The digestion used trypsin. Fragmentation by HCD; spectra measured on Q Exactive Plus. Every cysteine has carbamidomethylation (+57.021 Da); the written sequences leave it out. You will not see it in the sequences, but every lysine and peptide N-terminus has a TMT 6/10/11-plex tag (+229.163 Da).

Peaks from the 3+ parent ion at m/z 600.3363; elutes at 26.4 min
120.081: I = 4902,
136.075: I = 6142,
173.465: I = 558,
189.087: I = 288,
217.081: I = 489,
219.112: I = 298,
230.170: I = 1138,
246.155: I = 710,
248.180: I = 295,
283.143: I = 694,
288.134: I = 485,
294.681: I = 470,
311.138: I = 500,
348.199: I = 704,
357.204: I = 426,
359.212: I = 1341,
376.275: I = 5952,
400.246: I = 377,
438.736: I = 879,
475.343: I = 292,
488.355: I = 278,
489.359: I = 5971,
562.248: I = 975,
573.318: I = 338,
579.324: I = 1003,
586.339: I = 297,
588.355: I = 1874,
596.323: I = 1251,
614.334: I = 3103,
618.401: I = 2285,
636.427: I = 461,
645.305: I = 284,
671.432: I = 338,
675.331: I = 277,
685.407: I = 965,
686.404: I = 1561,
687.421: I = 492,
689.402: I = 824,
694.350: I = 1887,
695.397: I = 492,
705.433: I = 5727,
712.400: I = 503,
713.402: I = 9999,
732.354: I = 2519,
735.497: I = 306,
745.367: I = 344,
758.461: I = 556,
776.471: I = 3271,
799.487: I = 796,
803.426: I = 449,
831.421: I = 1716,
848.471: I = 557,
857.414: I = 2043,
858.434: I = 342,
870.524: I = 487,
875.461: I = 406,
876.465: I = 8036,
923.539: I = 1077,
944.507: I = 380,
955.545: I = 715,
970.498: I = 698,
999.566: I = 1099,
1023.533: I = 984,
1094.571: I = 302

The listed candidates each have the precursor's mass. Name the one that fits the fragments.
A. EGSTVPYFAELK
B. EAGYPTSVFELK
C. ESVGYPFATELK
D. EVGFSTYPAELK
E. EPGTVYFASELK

Option: E; peptide: EPGTVYFASELK. Tally of matched b and y ions: 5 for A, 4 for B, 4 for C, 4 for D and 12 for E.

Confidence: high, 99%
Annotation: 713.40 b5 | 876.47 b6 | 136.08 Y immonium | 489.36 y2 | 376.28 y1 | 705.43 y4 | 120.08 F immonium | 776.47 y5 | 614.33 b4 | 618.40 y3 | 359.21 b1 | 596.32 b4-H2O | 230.17 tag ion | 923.54 y6 | 1023.53 b7 | 685.41 a5 | 283.14 int. YF-CO | 848.47 a6 | 758.46 y5-H2O | 311.14 int. YF | 687.42 y4-H2O | 695.40 b5-H2O | 217.08 int. SE | 1094.57 b8 | 219.11 int. FA | 586.34 a4 | 189.09 int. SE-CO